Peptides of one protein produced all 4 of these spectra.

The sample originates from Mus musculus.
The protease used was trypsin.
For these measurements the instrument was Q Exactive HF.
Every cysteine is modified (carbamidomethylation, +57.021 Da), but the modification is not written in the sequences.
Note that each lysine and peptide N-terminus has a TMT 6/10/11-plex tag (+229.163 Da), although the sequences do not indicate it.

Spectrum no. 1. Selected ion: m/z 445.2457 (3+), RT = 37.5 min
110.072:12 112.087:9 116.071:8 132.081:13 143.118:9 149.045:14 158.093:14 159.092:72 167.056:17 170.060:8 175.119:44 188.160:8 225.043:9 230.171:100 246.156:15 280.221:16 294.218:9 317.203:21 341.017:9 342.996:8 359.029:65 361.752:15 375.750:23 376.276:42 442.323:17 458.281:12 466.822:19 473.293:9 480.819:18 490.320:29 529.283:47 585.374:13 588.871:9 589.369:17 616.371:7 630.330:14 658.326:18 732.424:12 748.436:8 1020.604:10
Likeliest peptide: SPDEWNK
Match confidence: confident
Peaks accounted for:
230.171  intact tag
159.092  immonium W
529.283  b3
376.276  y1
490.320  y2
317.203  b1
658.326  b4
630.330  a4
473.293  y2-NH3

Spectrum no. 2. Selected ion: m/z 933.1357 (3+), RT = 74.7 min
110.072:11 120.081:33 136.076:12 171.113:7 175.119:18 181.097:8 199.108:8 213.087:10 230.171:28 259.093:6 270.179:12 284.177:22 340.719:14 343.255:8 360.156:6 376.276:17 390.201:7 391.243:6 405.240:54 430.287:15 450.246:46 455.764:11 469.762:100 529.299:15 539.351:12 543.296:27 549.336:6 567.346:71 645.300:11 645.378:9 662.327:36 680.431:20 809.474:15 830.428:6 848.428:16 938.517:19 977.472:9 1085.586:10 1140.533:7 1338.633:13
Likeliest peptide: LSHIEEFISSSPTYESVPDFQR
Match confidence: confident
Peaks accounted for:
469.762  b6++
567.346  b3
405.240  b5++
450.246  y3
662.327  y5
120.081  immonium F
230.171  intact tag
543.296  b7++
284.177  b3++
680.431  b4
938.517  b6
175.119  y1
848.428  y7
430.287  b2
809.474  b5
340.719  b4++
1338.633  y11
136.076  immonium Y
539.351  a3
110.072  immonium H
645.300  y5-NH3
1085.586  b7
213.087  int(PD)
977.472  y8
181.097  int(PT-H2O)
343.255  b1
199.108  int(PT)
390.201  int(EFI)
171.113  int(PT-CO)
1140.533  y9
549.336  b3-H2O
259.093  int(EE)
360.156  int(PDF)

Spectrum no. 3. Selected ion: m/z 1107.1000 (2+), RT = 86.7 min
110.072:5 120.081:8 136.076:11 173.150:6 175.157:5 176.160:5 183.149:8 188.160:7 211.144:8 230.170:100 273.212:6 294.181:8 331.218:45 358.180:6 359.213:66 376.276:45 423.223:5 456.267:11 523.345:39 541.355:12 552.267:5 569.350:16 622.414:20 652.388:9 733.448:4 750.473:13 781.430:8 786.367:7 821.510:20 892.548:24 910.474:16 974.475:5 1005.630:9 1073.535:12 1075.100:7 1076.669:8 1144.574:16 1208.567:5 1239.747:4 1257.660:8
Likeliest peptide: EPLM[+15.9949]EEYAIAAQVFK
Match confidence: confident
Peaks accounted for:
230.170  intact tag
359.213  b1
331.218  a1
376.276  y1
523.345  y2
892.548  y6
622.414  y3
821.510  y5
910.474  b6-CH4SO
569.350  b3
1144.574  b8-CH4SO
750.473  y4
1073.535  b7-CH4SO
541.355  a3
136.076  immonium Y
456.267  b2
1005.630  y7
652.388  b4-CH4SO
781.430  b5-CH4SO
1076.669  y8
1257.660  b9-CH4SO
120.081  immonium F
183.149  int(PL-CO)
211.144  int(PL)
1075.100  precursor-CH4SO++
358.180  int(PLM[+15.9949])
1208.567  b8
974.475  b6
733.448  y4-NH3

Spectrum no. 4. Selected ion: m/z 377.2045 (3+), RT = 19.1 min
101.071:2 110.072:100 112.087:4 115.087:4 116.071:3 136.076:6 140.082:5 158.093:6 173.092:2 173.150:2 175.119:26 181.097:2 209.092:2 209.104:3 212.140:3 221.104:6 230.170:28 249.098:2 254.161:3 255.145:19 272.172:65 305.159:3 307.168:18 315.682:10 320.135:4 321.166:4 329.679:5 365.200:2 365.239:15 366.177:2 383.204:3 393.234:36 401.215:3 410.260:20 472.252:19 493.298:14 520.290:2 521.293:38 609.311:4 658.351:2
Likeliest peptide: YQHAEPR
Match confidence: confident
Peaks accounted for:
110.072  immonium H
272.172  y2
521.293  b2
393.234  b1
230.170  intact tag
175.119  y1
472.252  y4
255.145  y2-NH3
365.239  a1
493.298  a2
158.093  y1-NH3
136.076  immonium Y
329.679  b3++
321.166  b3-NH3++
609.311  y5
112.087  immonium R-NH3
383.204  y3-H2O
209.104  int(HA)
401.215  y3
254.161  y2-H2O
305.159  y5++
101.071  immonium Q
658.351  b3
365.200  b4++

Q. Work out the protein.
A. AMP deaminase 1 (Ampd1, Q3V1D3).

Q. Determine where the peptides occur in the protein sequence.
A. LSHIEEFISSSPTYESVPDFQR (94-115), YQHAEPR (417-423), SPDEWNK (430-436), EPLMEEYAIAAQVFK (657-671).

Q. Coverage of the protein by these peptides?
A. The covered part amounts to 51 of 745 residues (7%).